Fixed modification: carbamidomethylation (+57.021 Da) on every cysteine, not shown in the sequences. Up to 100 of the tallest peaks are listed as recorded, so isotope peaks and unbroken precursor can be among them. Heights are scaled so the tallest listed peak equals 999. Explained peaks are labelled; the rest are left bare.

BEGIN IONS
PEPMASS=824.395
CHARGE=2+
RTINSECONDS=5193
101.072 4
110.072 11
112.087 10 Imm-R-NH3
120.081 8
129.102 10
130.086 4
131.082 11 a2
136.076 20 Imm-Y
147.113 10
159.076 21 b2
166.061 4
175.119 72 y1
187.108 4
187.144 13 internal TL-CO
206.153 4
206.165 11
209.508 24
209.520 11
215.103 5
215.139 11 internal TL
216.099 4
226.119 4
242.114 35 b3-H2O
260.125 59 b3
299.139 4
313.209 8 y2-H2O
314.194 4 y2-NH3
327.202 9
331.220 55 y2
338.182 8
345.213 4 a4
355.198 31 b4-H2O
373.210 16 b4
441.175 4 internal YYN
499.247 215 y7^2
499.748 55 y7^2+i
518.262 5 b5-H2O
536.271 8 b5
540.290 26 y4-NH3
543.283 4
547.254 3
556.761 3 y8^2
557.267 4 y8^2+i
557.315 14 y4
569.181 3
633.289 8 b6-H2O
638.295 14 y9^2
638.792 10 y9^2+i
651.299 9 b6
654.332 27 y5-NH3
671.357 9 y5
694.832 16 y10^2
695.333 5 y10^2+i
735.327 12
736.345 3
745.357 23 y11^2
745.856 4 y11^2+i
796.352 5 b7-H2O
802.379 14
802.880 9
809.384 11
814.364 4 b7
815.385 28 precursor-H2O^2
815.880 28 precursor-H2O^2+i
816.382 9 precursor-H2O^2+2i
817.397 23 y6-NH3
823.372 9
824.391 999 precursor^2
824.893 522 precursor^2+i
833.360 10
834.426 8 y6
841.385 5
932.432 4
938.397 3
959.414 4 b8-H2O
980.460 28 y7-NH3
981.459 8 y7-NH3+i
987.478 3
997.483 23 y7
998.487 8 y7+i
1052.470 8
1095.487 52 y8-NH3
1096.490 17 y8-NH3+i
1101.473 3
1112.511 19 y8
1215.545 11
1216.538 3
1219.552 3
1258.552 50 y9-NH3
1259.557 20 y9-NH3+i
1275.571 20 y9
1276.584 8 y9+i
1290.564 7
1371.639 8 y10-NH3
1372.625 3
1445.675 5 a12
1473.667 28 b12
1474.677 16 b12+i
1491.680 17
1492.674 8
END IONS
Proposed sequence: SATLYDYYNPERR - firm, 99%
Molecular formula: C73H106N20O24
Theoretical neutral mass: 1646.7689 Da
Bond coverage: 10 of 12
Measured neutral mass: 1646.775 Da

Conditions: The biological source of the sample is Homo sapiens. The sample: material: stimulated saliva; extract: LysC and trypsin digest; method: nano-LC C18 reversed phase, Q Exactive HF, top12 DDA HCD. Method used for fragmentation: HCD.